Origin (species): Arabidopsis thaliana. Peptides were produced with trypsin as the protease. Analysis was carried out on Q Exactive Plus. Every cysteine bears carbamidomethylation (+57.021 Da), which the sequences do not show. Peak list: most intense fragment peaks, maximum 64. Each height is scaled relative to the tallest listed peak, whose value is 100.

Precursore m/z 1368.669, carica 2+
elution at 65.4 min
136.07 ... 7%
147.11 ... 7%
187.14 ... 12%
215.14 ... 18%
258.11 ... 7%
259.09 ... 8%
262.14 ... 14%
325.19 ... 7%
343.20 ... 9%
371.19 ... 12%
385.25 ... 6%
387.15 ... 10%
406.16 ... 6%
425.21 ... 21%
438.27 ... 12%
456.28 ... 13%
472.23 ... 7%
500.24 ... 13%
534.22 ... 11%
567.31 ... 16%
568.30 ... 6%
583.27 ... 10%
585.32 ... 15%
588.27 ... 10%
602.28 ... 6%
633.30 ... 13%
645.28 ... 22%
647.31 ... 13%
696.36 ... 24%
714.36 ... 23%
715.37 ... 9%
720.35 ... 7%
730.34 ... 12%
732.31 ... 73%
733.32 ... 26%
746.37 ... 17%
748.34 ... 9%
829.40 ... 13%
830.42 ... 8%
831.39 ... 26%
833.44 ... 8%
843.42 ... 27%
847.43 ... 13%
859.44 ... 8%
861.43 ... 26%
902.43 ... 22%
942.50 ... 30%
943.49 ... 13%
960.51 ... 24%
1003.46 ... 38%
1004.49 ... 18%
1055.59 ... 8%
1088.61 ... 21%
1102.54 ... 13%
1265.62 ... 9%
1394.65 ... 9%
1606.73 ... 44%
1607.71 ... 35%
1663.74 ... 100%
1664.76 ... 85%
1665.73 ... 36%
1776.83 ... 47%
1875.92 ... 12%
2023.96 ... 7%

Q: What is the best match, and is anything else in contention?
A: TLLGAEEFVLGPDEYVTAVSGYYDK (99%)

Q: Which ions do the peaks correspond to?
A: 136.07 is immonium Y, 147.11 is y1, 187.14 is a2, 215.14 is b2, 258.11 is internal GAE, 259.09 is internal EE, 262.14 is y2, 371.19 is internal LGAE, 385.25 is b4, 387.15 is internal GAEE, 406.16 is internal EEF, 425.21 is y3, 438.27 is b5-H2O, 456.28 is b5, 567.31 is b6-H2O, 585.32 is b6, 588.27 is y4, 645.28 is y5, 696.36 is b7-H2O, 714.36 is b7, 732.31 is y6, 831.39 is y7, 833.44 is a8, 843.42 is b8-H2O, 861.43 is b8, 902.43 is y8, 942.50 is b9-H2O, 960.51 is b9, 1003.46 is y9, 1055.59 is b10-H2O, 1102.54 is y10, 1265.62 is y11, 1394.65 is y12, 1606.73 is y14, 1663.74 is y15, 1776.83 is y16, 1875.92 is y17

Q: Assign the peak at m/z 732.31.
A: m/z 732.31: y6, the last 6 residues (SGYYDK), charge 1+.